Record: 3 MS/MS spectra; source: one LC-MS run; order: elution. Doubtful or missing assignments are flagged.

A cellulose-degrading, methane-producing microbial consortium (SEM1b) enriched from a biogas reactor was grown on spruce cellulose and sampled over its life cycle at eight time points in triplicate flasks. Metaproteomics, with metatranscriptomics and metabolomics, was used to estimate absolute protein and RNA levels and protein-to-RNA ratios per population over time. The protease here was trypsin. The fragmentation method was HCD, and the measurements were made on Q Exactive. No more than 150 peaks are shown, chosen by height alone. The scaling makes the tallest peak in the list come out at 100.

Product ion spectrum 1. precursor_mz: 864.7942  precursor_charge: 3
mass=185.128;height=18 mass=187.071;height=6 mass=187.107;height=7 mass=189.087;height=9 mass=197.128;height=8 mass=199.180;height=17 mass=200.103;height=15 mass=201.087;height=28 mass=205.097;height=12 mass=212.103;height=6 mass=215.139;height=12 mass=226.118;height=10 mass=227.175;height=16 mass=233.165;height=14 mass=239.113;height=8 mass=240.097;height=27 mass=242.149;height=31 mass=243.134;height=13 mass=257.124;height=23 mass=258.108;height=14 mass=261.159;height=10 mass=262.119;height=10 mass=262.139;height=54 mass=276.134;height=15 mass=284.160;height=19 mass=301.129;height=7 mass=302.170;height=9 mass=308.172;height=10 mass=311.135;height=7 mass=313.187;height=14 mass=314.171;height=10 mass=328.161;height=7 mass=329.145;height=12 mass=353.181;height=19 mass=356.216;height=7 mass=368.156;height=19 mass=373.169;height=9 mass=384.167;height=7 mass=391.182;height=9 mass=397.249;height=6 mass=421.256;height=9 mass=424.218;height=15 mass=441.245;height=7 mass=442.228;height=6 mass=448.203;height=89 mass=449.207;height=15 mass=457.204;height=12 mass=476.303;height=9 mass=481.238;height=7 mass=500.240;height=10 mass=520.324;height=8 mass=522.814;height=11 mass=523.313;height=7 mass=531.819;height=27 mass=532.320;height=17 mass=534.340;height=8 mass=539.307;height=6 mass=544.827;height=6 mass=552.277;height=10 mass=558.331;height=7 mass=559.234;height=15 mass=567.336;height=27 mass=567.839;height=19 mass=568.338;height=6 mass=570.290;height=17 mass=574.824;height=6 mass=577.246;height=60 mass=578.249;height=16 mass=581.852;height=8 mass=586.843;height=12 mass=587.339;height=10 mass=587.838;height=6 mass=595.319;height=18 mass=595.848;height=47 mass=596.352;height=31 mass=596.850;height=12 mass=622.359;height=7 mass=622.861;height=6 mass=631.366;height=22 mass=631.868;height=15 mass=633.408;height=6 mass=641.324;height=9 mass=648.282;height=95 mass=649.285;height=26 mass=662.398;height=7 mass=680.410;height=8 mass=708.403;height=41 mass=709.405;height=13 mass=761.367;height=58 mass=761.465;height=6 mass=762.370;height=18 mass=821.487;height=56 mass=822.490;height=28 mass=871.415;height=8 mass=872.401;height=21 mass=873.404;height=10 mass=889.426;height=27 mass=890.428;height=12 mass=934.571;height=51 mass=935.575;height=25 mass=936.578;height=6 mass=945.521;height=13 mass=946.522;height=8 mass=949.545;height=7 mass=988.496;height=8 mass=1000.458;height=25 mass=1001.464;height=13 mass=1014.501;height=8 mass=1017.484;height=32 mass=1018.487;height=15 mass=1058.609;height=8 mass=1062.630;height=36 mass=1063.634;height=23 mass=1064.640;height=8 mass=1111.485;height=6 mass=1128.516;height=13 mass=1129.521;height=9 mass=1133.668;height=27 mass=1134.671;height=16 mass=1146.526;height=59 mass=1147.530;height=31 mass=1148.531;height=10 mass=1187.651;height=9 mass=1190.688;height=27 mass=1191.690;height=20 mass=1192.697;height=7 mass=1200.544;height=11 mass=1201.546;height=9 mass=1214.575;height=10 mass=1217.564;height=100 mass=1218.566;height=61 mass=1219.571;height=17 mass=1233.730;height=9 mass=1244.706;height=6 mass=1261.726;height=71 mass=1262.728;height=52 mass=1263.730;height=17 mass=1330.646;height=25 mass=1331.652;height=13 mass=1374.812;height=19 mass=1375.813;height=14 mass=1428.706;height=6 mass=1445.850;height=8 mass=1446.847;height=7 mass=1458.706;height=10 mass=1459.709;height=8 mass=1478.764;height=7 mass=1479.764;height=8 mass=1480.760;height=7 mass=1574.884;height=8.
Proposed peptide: STLVGHLLLQAGAIAEQQLAEGEDK as its M+1 isotope [0.99]
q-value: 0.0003
Residues the ladder does not order: S1-T2, V4-H6, D24-K25
Fragment assignments: [(1217.564, "y11"), (648.282, "y6"), (448.203, "y4"), (1261.726, "b13"), (1218.566, "y11 isotope"), (577.246, "y5"), (1146.526, "y10"), (761.367, "y7"), (821.487, "b8"), (262.139, "y2"), (1262.728, "b13 isotope"), (934.571, "b9"), (595.848, "b12^2+"), (708.403, "b7"), (1062.630, "b10"), (1017.484, "y9"), (242.149, "int LQ"), (596.352, "b12^2+ isotope"), (1147.530, "y10 isotope"), (201.087, "int AE"), (822.490, "b8 isotope"), (567.336, "b11^2+"), (531.819, "b10^2+"), (1133.668, "b11"), (889.426, "y8"), (1190.688, "b12"), (240.097, "int EQ-H2O"), (649.285, "y6 isotope"), (1000.458, "y9-NH3"), (1330.646, "y12"), (935.575, "b9 isotope"), (1063.634, "b10 isotope"), (257.124, "int QQ"), (631.366, "b13^2+"), (872.401, "y8-NH3"), (1191.690, "b12 isotope"), (567.839, "b11^2+ isotope"), (1374.812, "b14"), (284.160, "b3-H2O"), (185.128, "int AI"), (762.370, "y7 isotope"), (595.319, "b6"), (199.180, "int LL-CO"), (1263.730, "b13 2nd isotope"), (532.320, "b10^2+ isotope"), (1219.571, "y11 2nd isotope"), (227.175, "int LL"), (578.249, "y5 isotope"), (1134.671, "b11 isotope"), (559.234, "y5-H2O"), (631.868, "b13^2+ isotope"), (1018.487, "y9 isotope"), (200.103, "int QA"), (449.207, "y4 isotope"), (1375.813, "b14 isotope"), (313.187, "int LQA"), (258.108, "int EQ"), (709.405, "b7 isotope"), (1128.516, "y10-H2O"), (1001.464, "y9-NH3 isotope"), (1331.652, "y12 isotope"), (586.843, "b12-H2O^2+"), (329.145, "int AEQ"), (457.204, "int AEQQ"), (890.428, "y8 isotope"), (215.139, "int TL"), (596.850, "b12^2+ 2nd isotope"), (1200.544, "y11-NH3"), (522.814, "b10-H2O^2+"), (308.172, "int GHL"), (587.339, "b12-H2O^2+ isotope"), (1458.706, "y14"), (500.240, "y9-H2O^2+"), (873.404, "y8-NH3 isotope"), (314.171, "int IAE"), (1148.531, "y10 2nd isotope"), (391.182, "y3"), (302.170, "b3"), (1129.521, "y10-H2O isotope"), (1233.730, "a13"), (421.256, "int GHLL"), (1201.546, "y11-NH3 isotope"), (189.087, "b2"), (373.169, "y3-H2O"), (1445.850, "b15"), (680.410, "a7"), (197.128, "int TL-H2O"), (871.415, "y8-H2O"), (1064.640, "b10 2nd isotope"), (1574.884, "b16"), (1459.709, "y14 isotope"), (523.313, "b10-H2O^2+ isotope"), (311.135, "int AEQ-H2O"), (558.331, "b11-H2O^2+"), (328.161, "int QAGA"), (441.245, "int QQLA"), (1446.847, "b15 isotope"), (1192.697, "b12 2nd isotope"), (622.359, "b13-H2O^2+"), (187.071, "int EG"), (568.338, "b11^2+ 2nd isotope"), (936.578, "b9 2nd isotope"), (442.228, "int IAEQ"), (1244.706, "b13-NH3"), (622.861, "b13-H2O^2+ isotope"), (587.838, "b12-H2O^2+ 2nd isotope")]

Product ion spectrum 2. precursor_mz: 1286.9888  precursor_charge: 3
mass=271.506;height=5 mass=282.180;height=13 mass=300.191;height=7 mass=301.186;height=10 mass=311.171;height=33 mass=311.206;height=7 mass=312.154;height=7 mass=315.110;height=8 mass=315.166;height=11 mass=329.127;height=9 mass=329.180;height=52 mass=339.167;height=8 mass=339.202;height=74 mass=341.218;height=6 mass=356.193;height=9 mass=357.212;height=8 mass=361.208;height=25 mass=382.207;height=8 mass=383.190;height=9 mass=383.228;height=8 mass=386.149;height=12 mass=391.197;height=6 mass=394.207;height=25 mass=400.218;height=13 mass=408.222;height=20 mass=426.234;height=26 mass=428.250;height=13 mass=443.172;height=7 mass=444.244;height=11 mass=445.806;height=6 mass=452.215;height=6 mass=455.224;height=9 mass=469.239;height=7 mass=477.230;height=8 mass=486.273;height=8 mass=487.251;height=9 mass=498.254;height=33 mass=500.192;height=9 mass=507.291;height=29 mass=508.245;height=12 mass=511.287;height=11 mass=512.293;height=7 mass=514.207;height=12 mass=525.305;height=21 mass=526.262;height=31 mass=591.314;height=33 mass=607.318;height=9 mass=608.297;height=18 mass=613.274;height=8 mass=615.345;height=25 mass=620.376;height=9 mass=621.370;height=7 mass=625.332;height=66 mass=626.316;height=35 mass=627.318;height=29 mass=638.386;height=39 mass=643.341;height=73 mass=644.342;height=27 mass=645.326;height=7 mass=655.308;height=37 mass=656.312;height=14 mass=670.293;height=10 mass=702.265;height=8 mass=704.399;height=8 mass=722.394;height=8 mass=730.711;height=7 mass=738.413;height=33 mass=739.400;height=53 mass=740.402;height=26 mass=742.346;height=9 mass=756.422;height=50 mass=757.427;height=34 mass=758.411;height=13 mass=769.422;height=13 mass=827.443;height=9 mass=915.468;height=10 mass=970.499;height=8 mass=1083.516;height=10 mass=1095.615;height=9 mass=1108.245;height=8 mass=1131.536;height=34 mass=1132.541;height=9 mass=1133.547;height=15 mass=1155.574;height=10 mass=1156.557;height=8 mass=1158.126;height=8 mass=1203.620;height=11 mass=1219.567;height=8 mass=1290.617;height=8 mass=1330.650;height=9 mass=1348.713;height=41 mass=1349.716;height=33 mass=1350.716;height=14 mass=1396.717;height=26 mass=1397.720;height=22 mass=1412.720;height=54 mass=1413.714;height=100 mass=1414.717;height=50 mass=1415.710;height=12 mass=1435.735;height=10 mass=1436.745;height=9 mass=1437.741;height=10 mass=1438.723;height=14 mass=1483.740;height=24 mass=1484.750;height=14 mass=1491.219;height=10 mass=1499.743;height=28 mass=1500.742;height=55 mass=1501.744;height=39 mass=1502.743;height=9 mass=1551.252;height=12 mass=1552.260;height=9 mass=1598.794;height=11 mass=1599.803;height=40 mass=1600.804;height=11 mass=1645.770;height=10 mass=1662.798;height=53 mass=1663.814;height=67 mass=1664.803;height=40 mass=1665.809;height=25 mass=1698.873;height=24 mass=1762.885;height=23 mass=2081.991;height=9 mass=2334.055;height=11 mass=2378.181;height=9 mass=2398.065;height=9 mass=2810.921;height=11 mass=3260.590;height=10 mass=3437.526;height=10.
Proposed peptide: NTLASGVIPQISVIMGPC[+57.0215]AGGAVYSPAITDFIFM[+15.9949]VDK as its M+3 isotope [0.60]; alternatively NTLASGVIPQ[+0.9840]ISVIMGPC[+57.0215]AGGAVYSPAITDFIFM[+15.9949]VDK as its M+2 isotope [0.25]
The 1 Da shift has two readings: isotope or deamidation.
Fragment assignments (best match): [(1413.714, "y12 isotope"), (339.202, "int IPQ"), (643.341, "b7"), (1663.814, "y14 isotope"), (625.332, "b7-H2O"), (1500.742, "y13 isotope"), (1412.720, "y12"), (739.400, "b8-NH3"), (1662.798, "y14"), (329.180, "b3"), (1414.717, "y12 2nd isotope"), (756.422, "b8"), (1348.713, "y12-CH4SO"), (1501.744, "y13 2nd isotope"), (638.386, "int PQISVI"), (655.308, "y5"), (626.316, "b7-NH3"), (757.427, "b8 isotope"), (1131.536, "y9"), (498.254, "int PAITD"), (738.413, "b8-H2O"), (1349.716, "y12-CH4SO isotope"), (311.171, "b3-H2O"), (591.314, "y5-CH4SO"), (526.262, "b6-H2O"), (627.318, "b7-NH3 isotope"), (1499.743, "y13"), (644.342, "b7 isotope"), (426.234, "int PQIS"), (740.402, "b8-NH3 isotope"), (615.345, "a7"), (361.208, "y3"), (525.305, "int PQISV"), (1133.547, "y9 2nd isotope"), (656.312, "y5 isotope"), (1350.716, "y12-CH4SO 2nd isotope"), (428.250, "int QISV"), (400.218, "b4"), (282.180, "int PAI"), (514.207, "int PC[+57.0215]AGGA"), (1415.710, "y12 3rd isotope"), (386.149, "int GPC[+57.0215]A"), (508.245, "y4"), (315.166, "int ASGV"), (1598.794, "y30-NH3^2+"), (444.244, "y4-CH4SO"), (301.186, "a3"), (1645.770, "y14-NH3"), (1437.741, "y13-CH4SO 2nd isotope"), (1435.735, "y13-CH4SO"), (915.468, "y7"), (1436.745, "y13-CH4SO isotope"), (1502.743, "y13 3rd isotope"), (1132.541, "y9 isotope"), (487.251, "b5"), (383.190, "b4-NH3"), (329.127, "int PC[+57.0215]A"), (357.212, "int SGVI"), (315.110, "int GPC[+57.0215]"), (383.228, "int PAIT"), (704.399, "y6-CH4SO"), (382.207, "b4-H2O"), (477.230, "int ITDF"), (469.239, "b5-H2O"), (312.154, "b3-NH3"), (300.191, "int ISV"), (645.326, "int PAITDF"), (443.172, "int PC[+57.0215]AGG"), (391.197, "int GAVY")]

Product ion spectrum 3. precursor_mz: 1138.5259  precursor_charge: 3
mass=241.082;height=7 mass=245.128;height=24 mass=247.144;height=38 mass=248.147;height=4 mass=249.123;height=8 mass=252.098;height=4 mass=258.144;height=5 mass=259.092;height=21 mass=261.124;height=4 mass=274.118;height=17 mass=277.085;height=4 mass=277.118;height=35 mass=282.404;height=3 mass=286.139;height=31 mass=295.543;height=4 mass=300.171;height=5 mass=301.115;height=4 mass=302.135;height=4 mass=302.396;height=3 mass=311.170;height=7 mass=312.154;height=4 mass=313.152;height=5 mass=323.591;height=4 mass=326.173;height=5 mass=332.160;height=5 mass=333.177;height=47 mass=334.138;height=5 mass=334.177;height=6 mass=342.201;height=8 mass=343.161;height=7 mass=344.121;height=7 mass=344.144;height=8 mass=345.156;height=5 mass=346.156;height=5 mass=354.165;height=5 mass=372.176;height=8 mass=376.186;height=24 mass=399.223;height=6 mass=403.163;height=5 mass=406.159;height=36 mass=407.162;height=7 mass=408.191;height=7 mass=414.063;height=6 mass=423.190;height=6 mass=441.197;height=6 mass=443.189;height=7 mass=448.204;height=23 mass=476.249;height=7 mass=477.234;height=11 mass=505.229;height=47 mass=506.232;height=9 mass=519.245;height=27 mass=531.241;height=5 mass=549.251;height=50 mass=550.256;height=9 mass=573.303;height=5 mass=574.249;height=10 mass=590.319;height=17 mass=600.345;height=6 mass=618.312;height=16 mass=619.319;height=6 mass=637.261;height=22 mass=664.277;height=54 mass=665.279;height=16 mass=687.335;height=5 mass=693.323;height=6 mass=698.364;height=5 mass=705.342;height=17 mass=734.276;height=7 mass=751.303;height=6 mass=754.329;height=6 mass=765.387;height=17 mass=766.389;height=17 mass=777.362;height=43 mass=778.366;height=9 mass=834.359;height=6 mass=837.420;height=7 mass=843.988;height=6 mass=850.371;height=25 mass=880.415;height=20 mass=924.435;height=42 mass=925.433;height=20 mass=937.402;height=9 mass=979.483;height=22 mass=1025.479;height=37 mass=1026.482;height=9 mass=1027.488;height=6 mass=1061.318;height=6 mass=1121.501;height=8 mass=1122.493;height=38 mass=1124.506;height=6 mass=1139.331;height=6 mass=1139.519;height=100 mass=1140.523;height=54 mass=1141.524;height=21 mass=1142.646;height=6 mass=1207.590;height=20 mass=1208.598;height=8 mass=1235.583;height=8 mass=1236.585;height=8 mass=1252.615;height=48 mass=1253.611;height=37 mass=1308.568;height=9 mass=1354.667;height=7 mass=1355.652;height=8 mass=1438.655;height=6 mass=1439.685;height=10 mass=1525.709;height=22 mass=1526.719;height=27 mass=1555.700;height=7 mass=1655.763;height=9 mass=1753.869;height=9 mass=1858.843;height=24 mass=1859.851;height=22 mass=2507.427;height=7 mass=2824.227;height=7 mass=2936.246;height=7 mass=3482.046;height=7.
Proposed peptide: VFEEISPFYNDNVGFESWINTFLDTDGEK as its M+1 isotope [0.80]; alternatively VFEEISPFYN[+0.9840]DNVGFESWINTFLDTDGEK [0.10]; alternatively VFEEISPFYNDN[+0.9840]VGFESWINTFLDTDGEK [0.05]
The 1 Da shift has two readings: isotope or deamidation.
Fragment assignments (best match): [(664.277, "y6"), (549.251, "y5"), (1252.615, "y11"), (333.177, "y3"), (505.229, "b4"), (777.362, "y7"), (924.435, "y8"), (247.144, "b2"), (1122.493, "y10-NH3"), (1025.479, "y9"), (1253.611, "y11 isotope"), (406.159, "int FEE"), (277.118, "int FE"), (1526.719, "y13 isotope"), (519.245, "int FEEI"), (1858.843, "y16"), (376.186, "b3"), (245.128, "int PF"), (448.204, "y4"), (1525.709, "y13"), (1859.851, "y16 isotope"), (637.261, "int PFYND"), (259.092, "int EE"), (925.433, "y8 isotope"), (274.118, "int SW"), (705.342, "b6"), (590.319, "a5"), (618.312, "b5"), (665.279, "y6 isotope"), (477.234, "a4"), (550.256, "y5 isotope"), (778.366, "y7 isotope"), (506.232, "b4 isotope"), (1026.482, "y9 isotope"), (1121.501, "y10-H2O"), (372.176, "int EEI"), (249.123, "int TF"), (1235.583, "y11-NH3"), (1236.585, "y11-NH3 isotope"), (408.191, "int PFY"), (241.082, "int EE-H2O"), (443.189, "int NDNV"), (407.162, "int FEE isotope"), (476.249, "int INTF"), (344.121, "int NDN"), (751.303, "int PFYNDN"), (1027.488, "y9 2nd isotope"), (619.319, "b5 isotope"), (334.177, "y3 isotope"), (531.241, "y5-H2O"), (332.160, "int SPF"), (403.163, "int ESW"), (300.171, "int WI"), (354.165, "int EEI-H2O"), (687.335, "b6-H2O"), (334.138, "int GFE"), (258.144, "y2-H2O"), (248.147, "b2 isotope")]